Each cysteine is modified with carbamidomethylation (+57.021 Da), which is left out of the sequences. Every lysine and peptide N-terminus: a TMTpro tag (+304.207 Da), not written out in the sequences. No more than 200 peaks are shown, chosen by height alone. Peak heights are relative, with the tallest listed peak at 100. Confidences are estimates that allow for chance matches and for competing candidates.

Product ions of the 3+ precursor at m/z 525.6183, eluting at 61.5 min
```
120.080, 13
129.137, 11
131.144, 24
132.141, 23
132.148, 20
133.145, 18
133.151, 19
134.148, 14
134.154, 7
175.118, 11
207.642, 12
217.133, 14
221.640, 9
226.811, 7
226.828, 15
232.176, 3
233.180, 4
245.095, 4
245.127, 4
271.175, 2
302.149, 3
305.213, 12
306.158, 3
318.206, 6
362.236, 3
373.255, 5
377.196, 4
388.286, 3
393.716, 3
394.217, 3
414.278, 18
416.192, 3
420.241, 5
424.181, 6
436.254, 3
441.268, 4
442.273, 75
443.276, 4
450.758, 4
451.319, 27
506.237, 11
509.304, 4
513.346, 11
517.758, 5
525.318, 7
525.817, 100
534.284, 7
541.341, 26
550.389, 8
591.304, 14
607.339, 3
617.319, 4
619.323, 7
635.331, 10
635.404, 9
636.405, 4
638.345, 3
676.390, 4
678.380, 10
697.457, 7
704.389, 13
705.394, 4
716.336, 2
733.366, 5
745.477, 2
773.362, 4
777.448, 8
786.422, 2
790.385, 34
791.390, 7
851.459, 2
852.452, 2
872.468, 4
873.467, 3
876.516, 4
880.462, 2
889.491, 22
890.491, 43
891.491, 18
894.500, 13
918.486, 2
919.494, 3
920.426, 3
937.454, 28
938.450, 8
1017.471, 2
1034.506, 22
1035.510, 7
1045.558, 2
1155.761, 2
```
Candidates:
- HVPFGNIEAMR, 99%
Mods: only the fixed ones; Elemental formula: C64[13C]7H112N18[15N]2O18S; Precursor error: -1.8 ppm; Share of listed intensity explained: 52%; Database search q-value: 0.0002; Neutral mass: 1573.833 Da
Assigned peaks: 442.273 -> b1, 790.385 -> y7, 937.454 -> y8, 541.341 -> b2, 131.144 -> reporter, 132.141 -> reporter, 1034.506 -> y9, 132.148 -> reporter, 133.151 -> reporter, 133.145 -> reporter, 414.278 -> a1, 134.148 -> reporter, 217.133 -> internal PF-CO, 120.080 -> immonium F, 305.213 -> intact tag, 129.137 -> reporter, 506.237 -> y4, 175.118 -> y1, 513.346 -> a2, 221.640 -> b1²⁺, 938.450 -> y8 M+1, 134.154 -> reporter, 791.390 -> y7 M+1, 619.323 -> y5, 1035.510 -> y9 M+1, 517.758 -> y9²⁺, 733.366 -> y6, 443.276 -> b1 M+1, 377.196 -> y3, 773.362 -> y7-NH3, 245.127 -> internal PF, 416.192 -> internal PFGN, 302.149 -> internal PFG, 306.158 -> y2, 920.426 -> y8-NH3, 1017.471 -> y9-NH3, 271.175 -> b2²⁺, 716.336 -> y6-NH3

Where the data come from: Enzyme used for proteolysis: trypsin. Analysis was carried out on Orbitrap Fusion Lumos.